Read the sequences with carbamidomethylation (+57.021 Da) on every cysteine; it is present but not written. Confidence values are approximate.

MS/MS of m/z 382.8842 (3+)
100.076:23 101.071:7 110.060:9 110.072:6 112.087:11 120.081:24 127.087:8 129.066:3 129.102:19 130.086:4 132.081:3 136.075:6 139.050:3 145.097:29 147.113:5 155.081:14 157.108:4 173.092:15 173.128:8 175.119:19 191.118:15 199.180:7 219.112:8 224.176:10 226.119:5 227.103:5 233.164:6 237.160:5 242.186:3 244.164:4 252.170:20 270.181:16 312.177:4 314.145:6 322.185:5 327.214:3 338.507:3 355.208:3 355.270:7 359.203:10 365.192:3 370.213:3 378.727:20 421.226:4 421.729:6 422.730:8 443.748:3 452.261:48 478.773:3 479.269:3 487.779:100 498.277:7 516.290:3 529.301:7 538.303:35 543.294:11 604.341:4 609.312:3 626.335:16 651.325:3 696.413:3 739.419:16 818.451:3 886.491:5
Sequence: ATAFLQRPSR, probability 0.99
PTMs: none
Chemical formula: C50H83N17O14
Calculated monoisotopic mass: 1145.6305 Da
Mass error: +0.2 ppm
Cleavages seen: 7 of 9
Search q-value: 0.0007
Source protein: Serine/threonine-protein kinase WNK2 (WNK2, Q9Y3S1)
Position in protein: 1877-1886
Species: Homo sapiens
Neutral mass: 1145.631 Da
Residues the ladder does not order: Q6-R7, P8-S9
Interpreted peaks: y1 = 175.12, y3 = 359.20, y5++ = 322.19, y6++ = 378.73, y7++ = 452.26, y8++ = 487.78, y9++ = 538.30, b2 = 173.09, y1-H2O = 157.11, y4-NH3 = 498.28, y5-NH3 = 626.34, y6-NH3 = 739.42, y6-NH3++ = 370.21, y7-NH3 = 886.49, y7-NH3++ = 443.75, y8-H2O++ = 478.77, y8-NH3++ = 479.27, y9-H2O++ = 529.30, b2-H2O = 155.08, b3-H2O = 226.12, a2 = 145.10, internal AF-CO = 191.12, internal AF = 219.11, imm. Q = 101.07, imm. R-NH3 = 112.09, imm. F = 120.08

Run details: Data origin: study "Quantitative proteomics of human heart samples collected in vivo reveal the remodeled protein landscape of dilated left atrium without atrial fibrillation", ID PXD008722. Sample source (organism): Homo sapiens. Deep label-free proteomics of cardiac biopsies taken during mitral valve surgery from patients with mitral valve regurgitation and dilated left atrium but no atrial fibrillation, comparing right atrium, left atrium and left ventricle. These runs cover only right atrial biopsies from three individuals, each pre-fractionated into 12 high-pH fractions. Sample conditions: material: right atrium biopsy; clinical group: mitral valve regurgitation; fraction: 1. Cleaved with trypsin. For these measurements the instrument was Q Exactive and fragmentation was done by HCD.